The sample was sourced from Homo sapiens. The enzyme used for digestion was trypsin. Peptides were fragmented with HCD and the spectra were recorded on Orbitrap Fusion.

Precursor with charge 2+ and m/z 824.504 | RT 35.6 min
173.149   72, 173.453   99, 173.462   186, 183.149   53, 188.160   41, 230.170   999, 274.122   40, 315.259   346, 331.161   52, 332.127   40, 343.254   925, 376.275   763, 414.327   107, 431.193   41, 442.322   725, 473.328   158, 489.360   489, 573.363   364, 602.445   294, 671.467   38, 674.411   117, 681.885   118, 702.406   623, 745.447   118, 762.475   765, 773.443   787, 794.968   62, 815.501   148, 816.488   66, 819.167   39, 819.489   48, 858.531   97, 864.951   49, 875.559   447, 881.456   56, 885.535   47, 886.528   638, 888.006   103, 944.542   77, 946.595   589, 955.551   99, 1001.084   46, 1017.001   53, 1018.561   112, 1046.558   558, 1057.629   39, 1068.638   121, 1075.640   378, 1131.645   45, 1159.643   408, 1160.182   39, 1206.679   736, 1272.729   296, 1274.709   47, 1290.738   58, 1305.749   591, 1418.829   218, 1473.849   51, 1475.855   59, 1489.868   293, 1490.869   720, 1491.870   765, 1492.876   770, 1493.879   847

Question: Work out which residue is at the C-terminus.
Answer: Lysine, written K.

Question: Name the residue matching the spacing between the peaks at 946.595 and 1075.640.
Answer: Here the gap is 129.045, a match for glutamate (E) with its residue mass of 129.043.

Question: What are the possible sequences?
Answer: (+229.16)-LVMEAIC(+57.02)ILK(+229.16) (confidence 99%)

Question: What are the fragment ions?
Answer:
y1 376.275
y2 489.360
y3 602.445
y4 762.475
y5 875.559
y6 946.595
y7 1075.640
y8 1206.679
y9 1305.749
b1 343.254
b2 442.322
b3 573.363
b4 702.406
b5 773.443
b6 886.528
b7 1046.558
b8 1159.643
b9 1272.729
y4-NH3 745.447
y5-NH3 858.531
y7-H2O 1057.629
a1 315.259
a2 414.327
a4 674.411
a7 1018.561
a8 1131.645
parent-H2O^2 815.501
int. IC(+57.02) 274.122
int. MEA 332.127
int. VMEA 431.193
tag ion 230.170